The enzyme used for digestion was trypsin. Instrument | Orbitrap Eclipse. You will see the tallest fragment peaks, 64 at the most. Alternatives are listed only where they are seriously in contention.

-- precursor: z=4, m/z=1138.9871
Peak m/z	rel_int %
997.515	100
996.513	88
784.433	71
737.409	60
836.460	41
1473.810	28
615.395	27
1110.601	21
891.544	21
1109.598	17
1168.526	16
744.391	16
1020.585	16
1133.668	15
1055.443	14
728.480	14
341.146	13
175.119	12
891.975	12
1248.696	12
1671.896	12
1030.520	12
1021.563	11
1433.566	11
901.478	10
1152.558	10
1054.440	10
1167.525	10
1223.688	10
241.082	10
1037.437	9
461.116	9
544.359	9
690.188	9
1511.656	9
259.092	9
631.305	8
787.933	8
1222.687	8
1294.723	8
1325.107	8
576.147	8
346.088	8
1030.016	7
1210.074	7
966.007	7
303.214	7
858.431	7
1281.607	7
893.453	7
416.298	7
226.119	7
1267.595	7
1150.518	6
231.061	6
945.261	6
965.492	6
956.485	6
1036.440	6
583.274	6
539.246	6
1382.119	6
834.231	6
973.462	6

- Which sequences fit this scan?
  VSSTQQLNDDDDDVEEDDDDDEEEEPTPQDLEYIAQIKR
Confidence: secure

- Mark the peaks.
  y1 175.119; y2 303.214; int. PQD 341.146; int. DDD 346.088; y3 416.298; int. DDDD 461.116; int. PTPQD 539.246; y4 544.359; int. PQDLE 583.274; y5 615.395; b6 631.305; y6 728.480; y12^2 737.409; b7 744.391; y13^2 787.933; y14^2 836.460; b8 858.431; y7 891.544; y15-18^2 891.975; y16-18^2 956.485; y16^2 965.492; b9 973.462; y8 1020.585; y17^2 1030.016; y17^2 M+1 1030.520; y9 1133.668; y10 1248.696; y23^2 1382.119; b13 1433.566; y12 1473.810; y14 1671.896
Probably mixed in: ELTEAYM(ox)EALIPDPSPTNIR, charge 2, m/z 1138.56; its peaks: y7 784.433; y9 996.513; b9 1054.440; y10 1109.598; b10 1167.525; y11 1222.687